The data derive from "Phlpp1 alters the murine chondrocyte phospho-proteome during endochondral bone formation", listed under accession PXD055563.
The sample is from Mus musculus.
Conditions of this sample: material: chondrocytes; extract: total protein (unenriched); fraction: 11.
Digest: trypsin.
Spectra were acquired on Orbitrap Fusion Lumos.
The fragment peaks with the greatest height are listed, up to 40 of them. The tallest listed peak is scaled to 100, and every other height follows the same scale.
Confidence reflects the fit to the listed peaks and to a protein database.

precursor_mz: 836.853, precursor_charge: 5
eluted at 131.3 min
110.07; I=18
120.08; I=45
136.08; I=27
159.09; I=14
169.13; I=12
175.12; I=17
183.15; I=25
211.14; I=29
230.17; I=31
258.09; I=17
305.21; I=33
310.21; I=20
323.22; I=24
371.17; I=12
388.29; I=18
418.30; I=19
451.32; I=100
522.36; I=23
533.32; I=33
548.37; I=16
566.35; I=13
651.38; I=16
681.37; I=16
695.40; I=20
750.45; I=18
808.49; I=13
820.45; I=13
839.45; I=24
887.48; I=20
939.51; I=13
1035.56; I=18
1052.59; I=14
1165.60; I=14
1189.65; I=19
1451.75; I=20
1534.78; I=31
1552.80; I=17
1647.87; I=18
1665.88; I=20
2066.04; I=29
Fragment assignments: 451.32 y1 +K(+304.21); 566.35 y2 +D; 681.37 y3 +D; 839.45 y5 +SA; 1035.56 y7 +PV; 939.51 b5; 1052.59 b6 +L; 1189.65 b7 +H; 1451.75 b9 +FD; 1552.80 b10 +T; 1665.88 b11 +L; 2066.04 b15; 820.45 b4-H2O; 1534.78 b10-H2O; 1647.87 b11-H2O; 183.15 internal IP-CO; 211.14 internal IP; 310.21 internal PIV; 110.07 imm H; 120.08 imm F; 136.08 imm Y; 305.21 tag ion
Match: (+304.21)-EYLQTLHFDTLLDDGVINMSIPIVLPVSADDK(+304.21) (prob. 90%)
PTMs: a TMTpro tag on the N-terminus and a TMTpro tag on K32
Matched intensity: 62%
Protein match: 3'-phosphoadenosine 5'-phosphosulfate synthase 2 (Papss2, A0A494BB18)
Position in protein: 277-308
Species: Mus musculus